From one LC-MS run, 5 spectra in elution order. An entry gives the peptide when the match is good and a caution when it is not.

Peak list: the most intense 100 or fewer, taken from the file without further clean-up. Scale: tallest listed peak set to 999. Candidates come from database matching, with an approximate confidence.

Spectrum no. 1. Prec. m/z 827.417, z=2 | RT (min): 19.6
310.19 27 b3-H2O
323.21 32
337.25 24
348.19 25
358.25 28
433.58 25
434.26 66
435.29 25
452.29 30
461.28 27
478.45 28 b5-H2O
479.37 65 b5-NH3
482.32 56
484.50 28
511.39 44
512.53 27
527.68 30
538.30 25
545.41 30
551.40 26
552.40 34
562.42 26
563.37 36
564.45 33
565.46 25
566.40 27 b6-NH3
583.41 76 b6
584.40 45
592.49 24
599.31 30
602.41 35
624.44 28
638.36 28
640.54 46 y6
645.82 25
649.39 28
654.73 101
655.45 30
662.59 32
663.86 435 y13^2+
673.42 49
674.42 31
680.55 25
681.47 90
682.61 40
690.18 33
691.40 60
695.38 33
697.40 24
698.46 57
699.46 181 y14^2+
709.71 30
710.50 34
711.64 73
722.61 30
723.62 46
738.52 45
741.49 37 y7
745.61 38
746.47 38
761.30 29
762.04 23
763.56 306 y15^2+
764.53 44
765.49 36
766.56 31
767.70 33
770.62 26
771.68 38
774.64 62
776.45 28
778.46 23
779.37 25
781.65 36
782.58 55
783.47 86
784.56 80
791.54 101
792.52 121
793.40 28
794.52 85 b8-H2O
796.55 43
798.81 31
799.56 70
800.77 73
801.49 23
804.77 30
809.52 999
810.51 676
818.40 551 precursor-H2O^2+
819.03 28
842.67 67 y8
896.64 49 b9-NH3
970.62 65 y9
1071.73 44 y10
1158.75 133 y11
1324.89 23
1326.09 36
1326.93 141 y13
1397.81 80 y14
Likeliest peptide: QQAPASTQTTQQASAK[+8.0142]
Certainty: confident, 99%

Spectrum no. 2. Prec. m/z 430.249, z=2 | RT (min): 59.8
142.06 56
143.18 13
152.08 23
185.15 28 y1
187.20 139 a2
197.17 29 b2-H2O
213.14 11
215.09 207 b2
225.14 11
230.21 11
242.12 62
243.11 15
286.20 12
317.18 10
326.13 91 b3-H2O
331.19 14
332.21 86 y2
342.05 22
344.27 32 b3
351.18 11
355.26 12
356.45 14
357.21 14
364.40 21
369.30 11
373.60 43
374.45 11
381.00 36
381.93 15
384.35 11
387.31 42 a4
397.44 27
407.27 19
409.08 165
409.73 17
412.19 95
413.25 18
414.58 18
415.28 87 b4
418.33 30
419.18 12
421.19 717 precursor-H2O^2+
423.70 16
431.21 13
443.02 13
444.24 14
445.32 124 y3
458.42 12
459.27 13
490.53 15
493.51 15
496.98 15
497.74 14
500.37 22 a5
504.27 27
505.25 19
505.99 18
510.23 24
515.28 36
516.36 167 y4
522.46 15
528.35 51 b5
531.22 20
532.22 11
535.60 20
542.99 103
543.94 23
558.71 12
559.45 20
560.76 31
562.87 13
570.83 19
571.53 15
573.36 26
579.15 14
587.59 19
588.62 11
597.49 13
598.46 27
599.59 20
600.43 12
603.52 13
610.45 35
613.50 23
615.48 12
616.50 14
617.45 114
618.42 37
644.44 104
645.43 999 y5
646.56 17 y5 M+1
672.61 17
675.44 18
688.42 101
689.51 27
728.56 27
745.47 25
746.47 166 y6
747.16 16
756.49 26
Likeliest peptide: ITEAIFR[+10.0083]
Certainty: confident, 99%

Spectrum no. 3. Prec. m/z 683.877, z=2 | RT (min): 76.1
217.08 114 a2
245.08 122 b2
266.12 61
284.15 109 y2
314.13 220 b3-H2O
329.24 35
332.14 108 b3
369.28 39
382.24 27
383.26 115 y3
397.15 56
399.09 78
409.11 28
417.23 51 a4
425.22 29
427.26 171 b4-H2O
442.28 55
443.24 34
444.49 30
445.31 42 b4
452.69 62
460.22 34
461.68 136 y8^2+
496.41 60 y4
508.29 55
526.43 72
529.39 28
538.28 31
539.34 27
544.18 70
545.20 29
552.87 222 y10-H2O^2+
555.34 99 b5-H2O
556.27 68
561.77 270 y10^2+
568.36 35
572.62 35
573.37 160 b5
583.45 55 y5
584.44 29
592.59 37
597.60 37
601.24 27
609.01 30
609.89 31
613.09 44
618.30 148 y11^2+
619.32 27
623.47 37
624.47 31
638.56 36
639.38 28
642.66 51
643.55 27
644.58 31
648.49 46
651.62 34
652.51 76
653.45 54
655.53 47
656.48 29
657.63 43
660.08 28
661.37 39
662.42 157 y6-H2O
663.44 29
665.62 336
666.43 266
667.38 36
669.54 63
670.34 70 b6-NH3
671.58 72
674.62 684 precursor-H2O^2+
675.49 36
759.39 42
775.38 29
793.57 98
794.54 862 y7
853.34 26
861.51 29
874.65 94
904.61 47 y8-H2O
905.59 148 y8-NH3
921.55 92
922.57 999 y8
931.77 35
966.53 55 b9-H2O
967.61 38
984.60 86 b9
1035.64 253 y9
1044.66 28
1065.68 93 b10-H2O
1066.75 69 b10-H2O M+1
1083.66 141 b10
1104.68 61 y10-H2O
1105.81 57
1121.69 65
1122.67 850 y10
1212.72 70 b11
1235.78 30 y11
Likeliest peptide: MLSIQNPSLVEK[+8.0142]
Certainty: confident, 99%

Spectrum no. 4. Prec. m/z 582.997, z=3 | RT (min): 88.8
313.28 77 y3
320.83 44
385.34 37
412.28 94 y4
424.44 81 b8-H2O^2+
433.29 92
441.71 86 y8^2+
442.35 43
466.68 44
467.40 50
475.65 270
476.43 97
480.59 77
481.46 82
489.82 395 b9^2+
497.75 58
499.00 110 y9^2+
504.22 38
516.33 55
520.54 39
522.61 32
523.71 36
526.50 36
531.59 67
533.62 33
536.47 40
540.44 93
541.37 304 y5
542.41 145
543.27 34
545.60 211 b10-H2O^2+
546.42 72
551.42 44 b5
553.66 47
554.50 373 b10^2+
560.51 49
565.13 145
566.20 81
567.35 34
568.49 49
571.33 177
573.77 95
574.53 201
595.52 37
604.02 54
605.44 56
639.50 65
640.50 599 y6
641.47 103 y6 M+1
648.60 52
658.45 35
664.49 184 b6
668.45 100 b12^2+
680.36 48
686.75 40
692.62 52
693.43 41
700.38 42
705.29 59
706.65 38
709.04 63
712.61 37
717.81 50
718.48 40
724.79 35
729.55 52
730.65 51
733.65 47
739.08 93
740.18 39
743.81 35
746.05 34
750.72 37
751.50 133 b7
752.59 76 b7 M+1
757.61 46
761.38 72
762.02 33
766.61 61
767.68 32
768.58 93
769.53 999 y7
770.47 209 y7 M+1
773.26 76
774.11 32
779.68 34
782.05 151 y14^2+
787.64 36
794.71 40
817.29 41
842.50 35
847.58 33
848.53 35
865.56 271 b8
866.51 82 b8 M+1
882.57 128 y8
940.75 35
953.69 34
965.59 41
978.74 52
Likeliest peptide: ALK[+8.0142]ETLSNIEVEVSAK[+8.0142]
Certainty: confident, 99%

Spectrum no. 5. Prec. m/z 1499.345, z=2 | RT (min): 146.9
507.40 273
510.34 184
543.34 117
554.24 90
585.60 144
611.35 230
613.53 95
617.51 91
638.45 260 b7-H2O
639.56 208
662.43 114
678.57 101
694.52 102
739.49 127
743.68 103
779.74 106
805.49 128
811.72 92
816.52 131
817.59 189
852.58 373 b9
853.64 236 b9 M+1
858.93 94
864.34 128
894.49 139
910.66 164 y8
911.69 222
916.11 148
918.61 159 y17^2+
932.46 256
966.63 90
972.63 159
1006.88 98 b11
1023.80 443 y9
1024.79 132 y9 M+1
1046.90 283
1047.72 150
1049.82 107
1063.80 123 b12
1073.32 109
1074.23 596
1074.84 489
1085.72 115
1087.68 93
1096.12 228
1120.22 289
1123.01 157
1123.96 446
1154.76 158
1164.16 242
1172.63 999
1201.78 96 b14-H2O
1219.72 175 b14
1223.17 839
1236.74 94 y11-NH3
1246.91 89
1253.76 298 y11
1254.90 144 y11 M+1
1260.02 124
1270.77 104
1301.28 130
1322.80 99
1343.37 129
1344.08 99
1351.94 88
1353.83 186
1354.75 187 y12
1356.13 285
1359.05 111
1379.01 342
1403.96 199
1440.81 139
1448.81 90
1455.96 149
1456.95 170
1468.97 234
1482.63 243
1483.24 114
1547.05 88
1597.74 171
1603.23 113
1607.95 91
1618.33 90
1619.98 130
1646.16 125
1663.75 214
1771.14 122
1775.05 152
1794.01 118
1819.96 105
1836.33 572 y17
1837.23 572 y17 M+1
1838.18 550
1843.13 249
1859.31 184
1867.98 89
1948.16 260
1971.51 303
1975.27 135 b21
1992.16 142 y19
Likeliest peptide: EIAGAITPVPGGVGPLTITMVLNNTLLAEK[+8.0142]
Certainty: tentative, 50%

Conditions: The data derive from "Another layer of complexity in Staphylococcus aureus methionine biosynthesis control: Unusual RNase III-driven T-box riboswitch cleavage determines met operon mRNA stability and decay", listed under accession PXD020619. Organism(s): Staphylococcus aureus subsp. aureus str. Newman. Cleavage enzyme: trypsin. Ion dissociation was performed by CID. Expect fragment mass errors of up to 0.5 m/z.